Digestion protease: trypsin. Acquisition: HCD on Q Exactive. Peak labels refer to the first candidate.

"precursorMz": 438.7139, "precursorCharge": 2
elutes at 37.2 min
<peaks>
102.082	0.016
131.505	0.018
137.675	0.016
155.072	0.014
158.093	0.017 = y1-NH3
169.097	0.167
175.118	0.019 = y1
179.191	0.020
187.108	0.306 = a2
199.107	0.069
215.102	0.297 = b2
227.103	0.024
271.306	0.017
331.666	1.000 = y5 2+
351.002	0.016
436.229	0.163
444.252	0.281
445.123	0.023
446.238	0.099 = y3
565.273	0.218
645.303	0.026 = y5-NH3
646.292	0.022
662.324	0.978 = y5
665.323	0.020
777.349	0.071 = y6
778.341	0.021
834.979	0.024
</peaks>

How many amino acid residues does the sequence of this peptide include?
The peptide is 7 residues long.

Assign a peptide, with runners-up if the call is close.
1. VDSEDRR, 85%
2. none of these, 15%

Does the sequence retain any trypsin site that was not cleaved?
Yes: after R6 (1 in all).

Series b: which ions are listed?
b2.